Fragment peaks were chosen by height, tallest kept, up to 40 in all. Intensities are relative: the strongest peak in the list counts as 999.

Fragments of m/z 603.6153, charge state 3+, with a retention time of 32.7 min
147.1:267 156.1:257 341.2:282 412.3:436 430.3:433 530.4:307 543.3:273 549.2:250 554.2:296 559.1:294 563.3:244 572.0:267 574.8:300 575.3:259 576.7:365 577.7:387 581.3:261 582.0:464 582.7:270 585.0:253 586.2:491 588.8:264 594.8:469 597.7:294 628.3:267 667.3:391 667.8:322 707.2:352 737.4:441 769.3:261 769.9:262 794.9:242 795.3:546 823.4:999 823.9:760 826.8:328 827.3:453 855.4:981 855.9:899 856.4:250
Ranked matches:
1. VGDGM(ox)NAYM(ox)AYRVTTK (confidence 0.90)
Modifications: oxidation on M5 and oxidation on M9
Formula: C76H121N21O26S2
Theoretical neutral mass: 1807.8233 Da
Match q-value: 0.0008
Protein: Sorting nexin-2 (SNX2, O60749)
Protein's organism: Homo sapiens
Residues the ladder does not order: G4-M5, N6-A7, Y8-T15
Identified fragments: 147.1 y1 | 574.8 y9^2 | 597.7 parent-H2O^3 | 667.3 y11^2 | 769.3 y13^2 | 827.3 y14^2 | 855.4 y15^2

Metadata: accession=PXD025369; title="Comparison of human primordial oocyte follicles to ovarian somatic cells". The sample was obtained from Homo sapiens. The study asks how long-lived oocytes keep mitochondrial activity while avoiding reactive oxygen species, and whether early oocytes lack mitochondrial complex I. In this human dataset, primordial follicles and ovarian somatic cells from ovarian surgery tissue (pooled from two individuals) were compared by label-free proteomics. The protease here was trypsin. Instrument = Orbitrap Eclipse; fragmentation = HCD. Fragment tolerance: 0.5 m/z.